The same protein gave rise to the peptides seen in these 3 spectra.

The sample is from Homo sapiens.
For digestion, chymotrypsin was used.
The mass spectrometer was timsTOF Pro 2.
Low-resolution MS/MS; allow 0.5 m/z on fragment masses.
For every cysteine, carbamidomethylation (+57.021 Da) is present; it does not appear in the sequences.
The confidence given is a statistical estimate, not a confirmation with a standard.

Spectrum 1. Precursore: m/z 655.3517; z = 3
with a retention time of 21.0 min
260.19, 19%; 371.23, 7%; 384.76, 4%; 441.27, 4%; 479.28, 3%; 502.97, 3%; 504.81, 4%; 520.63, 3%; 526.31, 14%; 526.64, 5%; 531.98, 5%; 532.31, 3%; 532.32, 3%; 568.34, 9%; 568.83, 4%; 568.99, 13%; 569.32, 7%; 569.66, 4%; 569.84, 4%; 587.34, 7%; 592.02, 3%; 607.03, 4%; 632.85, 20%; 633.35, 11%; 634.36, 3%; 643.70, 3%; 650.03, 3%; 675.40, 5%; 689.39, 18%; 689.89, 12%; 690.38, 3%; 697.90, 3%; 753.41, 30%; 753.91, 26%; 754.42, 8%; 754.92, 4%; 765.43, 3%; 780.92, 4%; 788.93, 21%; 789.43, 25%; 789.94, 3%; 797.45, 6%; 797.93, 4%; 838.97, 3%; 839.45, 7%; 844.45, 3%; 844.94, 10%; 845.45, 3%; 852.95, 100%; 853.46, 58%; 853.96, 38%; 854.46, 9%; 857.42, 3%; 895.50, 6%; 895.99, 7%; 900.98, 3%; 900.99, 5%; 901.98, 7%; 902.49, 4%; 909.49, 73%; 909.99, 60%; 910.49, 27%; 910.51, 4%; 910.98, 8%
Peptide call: KKLHEEEIQELQAQIQ
Probability: 99%
Fragment annotation: 260.19 [y2], 526.31 [b13 3+], 568.34 [b9 2+], 587.34 [y5], 632.85 [b10 2+], 689.39 [b11 2+], 753.41 [b12 2+], 765.43 [b6], 788.93 [b13 2+ or y13-H2O 2+], 797.93 [y13 2+], 852.95 [b14 2+], 909.49 [b15 2+]

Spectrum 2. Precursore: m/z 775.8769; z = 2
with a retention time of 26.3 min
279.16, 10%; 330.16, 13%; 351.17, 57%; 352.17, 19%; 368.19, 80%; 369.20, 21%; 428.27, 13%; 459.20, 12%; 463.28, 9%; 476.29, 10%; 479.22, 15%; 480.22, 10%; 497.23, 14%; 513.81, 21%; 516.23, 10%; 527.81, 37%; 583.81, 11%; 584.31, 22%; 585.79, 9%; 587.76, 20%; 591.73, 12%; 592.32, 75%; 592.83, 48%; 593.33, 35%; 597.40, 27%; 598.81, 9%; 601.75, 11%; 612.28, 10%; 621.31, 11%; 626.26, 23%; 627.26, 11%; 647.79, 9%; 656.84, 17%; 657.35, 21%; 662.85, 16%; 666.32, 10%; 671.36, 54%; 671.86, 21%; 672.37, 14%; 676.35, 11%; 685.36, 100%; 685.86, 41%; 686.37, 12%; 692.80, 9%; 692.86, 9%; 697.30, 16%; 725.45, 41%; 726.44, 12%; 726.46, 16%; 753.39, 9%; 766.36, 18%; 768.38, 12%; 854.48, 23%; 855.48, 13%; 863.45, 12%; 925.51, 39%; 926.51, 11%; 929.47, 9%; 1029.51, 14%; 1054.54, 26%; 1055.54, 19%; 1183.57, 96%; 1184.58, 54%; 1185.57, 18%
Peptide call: VAAKNLQEAEEWY
Probability: 99%
Fragment annotation: 368.19 [y2], 369.20 [y2 isotope], 479.22 [y3-H2O], 497.23 [y3], 527.81 [b10 2+], 592.32 [b11 2+], 597.40 [b6], 626.26 [y4], 627.26 [y4 isotope], 685.36 [b12 2+], 697.30 [y5], 725.45 [b7], 726.44 [b7 isotope], 854.48 [b8], 855.48 [b8 isotope], 925.51 [b9], 926.51 [b9 isotope], 1054.54 [b10], 1055.54 [b10 isotope], 1183.57 [b11], 1184.58 [b11 isotope]

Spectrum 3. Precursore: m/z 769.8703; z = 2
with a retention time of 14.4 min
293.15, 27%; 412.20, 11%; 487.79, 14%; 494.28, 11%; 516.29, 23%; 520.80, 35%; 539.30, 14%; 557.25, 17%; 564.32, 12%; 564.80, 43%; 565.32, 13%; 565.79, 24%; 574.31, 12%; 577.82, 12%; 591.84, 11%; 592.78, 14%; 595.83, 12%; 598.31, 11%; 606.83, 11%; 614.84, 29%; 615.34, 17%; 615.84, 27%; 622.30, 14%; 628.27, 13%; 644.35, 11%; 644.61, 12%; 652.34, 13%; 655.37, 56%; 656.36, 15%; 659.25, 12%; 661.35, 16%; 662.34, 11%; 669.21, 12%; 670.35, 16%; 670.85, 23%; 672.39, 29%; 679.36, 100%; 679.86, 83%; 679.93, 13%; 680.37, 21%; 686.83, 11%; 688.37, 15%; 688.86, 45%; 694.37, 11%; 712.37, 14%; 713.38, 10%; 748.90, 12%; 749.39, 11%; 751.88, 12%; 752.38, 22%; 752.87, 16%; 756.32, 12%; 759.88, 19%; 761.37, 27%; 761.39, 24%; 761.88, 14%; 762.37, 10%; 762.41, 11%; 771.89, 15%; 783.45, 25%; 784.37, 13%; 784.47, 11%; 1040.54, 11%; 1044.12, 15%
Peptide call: DALRQAKQESTEY
Probability: 99%
Fragment annotation: 293.15 [y2-H2O], 412.20 [y3], 520.80 [b9 2+], 628.27 [y5], 655.37 [b6], 656.36 [b6 isotope], 679.36 [b12 2+], 756.32 [y6], 783.45 [b7], 784.37 [b7 isotope], 1040.54 [b9]

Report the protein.
Vimentin (VIM, P08670).

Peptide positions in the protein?
KKLHEEEIQELQAQIQ (235-250), VAAKNLQEAEEWY (279-291), DALRQAKQESTEY (307-319).

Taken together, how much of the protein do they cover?
In residues: 42 of 466, or 9%.